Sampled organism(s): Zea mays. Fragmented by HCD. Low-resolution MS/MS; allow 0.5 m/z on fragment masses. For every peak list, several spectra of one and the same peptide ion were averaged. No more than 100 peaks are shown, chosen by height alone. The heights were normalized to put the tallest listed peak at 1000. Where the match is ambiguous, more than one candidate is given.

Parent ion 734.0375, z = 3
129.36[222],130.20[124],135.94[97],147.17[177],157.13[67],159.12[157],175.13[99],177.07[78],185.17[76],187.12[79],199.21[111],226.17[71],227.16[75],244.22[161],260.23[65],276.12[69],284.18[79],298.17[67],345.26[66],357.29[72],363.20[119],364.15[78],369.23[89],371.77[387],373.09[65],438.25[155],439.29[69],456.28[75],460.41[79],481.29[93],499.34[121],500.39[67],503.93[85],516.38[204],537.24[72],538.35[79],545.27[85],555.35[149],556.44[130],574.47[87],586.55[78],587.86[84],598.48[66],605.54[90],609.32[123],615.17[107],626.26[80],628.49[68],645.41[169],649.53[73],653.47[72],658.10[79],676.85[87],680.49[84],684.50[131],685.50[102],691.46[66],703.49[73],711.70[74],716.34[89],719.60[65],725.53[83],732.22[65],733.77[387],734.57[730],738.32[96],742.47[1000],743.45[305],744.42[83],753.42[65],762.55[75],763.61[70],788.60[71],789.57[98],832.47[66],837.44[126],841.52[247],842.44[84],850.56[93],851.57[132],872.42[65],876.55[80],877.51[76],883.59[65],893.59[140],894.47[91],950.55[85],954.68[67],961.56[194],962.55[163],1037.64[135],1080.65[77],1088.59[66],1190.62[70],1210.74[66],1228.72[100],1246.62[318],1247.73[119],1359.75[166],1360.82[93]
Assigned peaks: 742.47 (y7) | 371.77 (y7++) | 1246.62 (b12) | 743.45 (y7 iso1) | 841.52 (y8) | 516.38 (y5) | 147.17 (y1) | 645.41 (y6) | 1359.75 (b13) | 244.22 (y2 or b2) | 555.35 (b5) | 684.50 (b6) | 499.34 (y5-NH3) | 1247.73 (b12 iso1) | 1360.82 (b13 iso1) | 605.54 (y12-H2O++) | 680.49 (b13++) | 842.44 (y8 iso1) | 538.35 (b5-NH3) | 954.68 (y9) | 345.26 (b3) | 1088.59 (b10) | 753.42 (b7-H2O) | 872.42 (b8)
Peptide candidates:
1. KDTPIESTTDTGIVPEGSQPK, probability 99%
PTMs: none | Chemical formula: C93H154N24O37 | Monoisotopic mass: 2199.0907 Da | Order not shown by the fragments: K1-T3, P4-I5, S7-T8, T9-D10, T11-G12, G17-P20